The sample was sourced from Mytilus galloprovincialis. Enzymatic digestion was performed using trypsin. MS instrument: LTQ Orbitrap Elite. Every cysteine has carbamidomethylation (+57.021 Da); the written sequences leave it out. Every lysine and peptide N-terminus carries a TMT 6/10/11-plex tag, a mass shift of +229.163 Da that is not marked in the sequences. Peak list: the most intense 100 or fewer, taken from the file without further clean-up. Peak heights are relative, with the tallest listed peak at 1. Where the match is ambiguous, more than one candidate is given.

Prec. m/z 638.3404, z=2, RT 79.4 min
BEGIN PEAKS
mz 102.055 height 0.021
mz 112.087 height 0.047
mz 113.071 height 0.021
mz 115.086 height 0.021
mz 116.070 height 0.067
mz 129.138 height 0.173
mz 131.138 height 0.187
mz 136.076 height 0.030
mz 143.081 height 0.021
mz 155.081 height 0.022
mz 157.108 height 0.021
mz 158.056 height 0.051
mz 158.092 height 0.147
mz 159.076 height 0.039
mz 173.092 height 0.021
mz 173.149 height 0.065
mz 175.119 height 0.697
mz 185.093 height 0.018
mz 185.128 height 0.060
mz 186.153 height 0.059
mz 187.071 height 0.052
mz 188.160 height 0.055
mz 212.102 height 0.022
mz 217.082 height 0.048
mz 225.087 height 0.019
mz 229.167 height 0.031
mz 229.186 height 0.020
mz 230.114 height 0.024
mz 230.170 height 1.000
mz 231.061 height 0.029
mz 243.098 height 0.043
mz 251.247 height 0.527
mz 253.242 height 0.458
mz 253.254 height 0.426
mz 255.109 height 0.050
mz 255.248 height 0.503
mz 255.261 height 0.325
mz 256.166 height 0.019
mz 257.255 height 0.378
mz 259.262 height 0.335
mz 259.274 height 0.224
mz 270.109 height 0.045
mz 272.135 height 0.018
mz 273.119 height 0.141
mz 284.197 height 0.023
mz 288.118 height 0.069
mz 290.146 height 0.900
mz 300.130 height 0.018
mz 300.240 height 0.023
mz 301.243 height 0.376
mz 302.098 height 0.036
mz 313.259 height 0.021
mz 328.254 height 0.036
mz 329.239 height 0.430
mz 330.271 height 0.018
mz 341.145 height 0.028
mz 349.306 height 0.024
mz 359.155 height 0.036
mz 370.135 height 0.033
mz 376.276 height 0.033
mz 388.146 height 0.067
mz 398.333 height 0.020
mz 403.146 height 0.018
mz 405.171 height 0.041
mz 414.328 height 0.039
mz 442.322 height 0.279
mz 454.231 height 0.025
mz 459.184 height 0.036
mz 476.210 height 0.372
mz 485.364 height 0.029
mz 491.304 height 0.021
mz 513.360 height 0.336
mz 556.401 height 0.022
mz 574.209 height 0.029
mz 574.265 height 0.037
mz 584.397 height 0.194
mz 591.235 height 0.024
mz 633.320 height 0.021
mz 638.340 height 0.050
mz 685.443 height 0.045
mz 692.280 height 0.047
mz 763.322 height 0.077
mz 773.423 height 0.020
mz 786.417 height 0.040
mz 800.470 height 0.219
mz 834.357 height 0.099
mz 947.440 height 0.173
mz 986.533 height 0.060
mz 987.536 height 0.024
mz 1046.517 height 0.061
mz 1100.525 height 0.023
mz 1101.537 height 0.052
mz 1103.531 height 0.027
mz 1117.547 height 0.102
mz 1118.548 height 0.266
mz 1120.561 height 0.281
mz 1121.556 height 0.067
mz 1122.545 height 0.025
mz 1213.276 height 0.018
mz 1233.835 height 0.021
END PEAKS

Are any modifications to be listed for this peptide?
No, there is none to report.

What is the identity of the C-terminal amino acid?
Arginine, i.e. R.

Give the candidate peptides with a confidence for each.
- VLAATDADDR: 99%

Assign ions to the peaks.
| m/z | ion |
|---|---|
| 112.087 | Imm-R-NH3 |
| 115.086 | int(AA-CO) |
| 129.138 | reporter ion |
| 131.138 | reporter ion |
| 143.081 | int(AA) |
| 155.081 | int(AT-H2O) |
| 157.108 | y1-H2O |
| 158.092 | y1-NH3 |
| 159.076 | int(DA-CO) |
| 173.092 | int(AT) |
| 175.119 | y1 |
| 185.128 | int(LA) |
| 187.071 | int(DA) |
| 217.082 | int(TD) |
| 230.170 | intact tag |
| 231.061 | int(DD) |
| 256.166 | int(LAA) |
| 270.109 | int(ATD-H2O) |
| 272.135 | y2-H2O |
| 273.119 | y2-NH3 |
| 288.118 | int(ATD) |
| 290.146 | y2 |
| 301.243 | a1 |
| 302.098 | int(DAD) |
| 329.239 | b1 |
| 359.155 | int(AATD) |
| 388.146 | y3-NH3 |
| 403.146 | int(TDAD) |
| 405.171 | y3 |
| 414.328 | a2 |
| 442.322 | b2 |
| 459.184 | y4-NH3 |
| 476.210 | y4 |
| 485.364 | a3 |
| 513.360 | b3 |
| 556.401 | a4 |
| 574.209 | y5-NH3 |
| 584.397 | b4 |
| 591.235 | y5 |
| 638.340 | p 2+ |
| 685.443 | b5 |
| 692.280 | y6 |
| 763.322 | y7 |
| 800.470 | b6 |
| 834.357 | y8 |
| 947.440 | y9 |
| 986.533 | b8 |
| 987.536 | b8 13C |

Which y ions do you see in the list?
y1, y2, y3, y4, y5, y6, y7, y8 and y9.

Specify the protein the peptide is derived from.
Protocadherin Fat 4 (MGAL_10B050667, A0A8B6C553), residues 57 to 66; it is shared, with other genes numbering 1.

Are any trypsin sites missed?
None were missed.

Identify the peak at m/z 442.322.
m/z 442.322, ion b2, the first 2 residues (VL), charge 1+.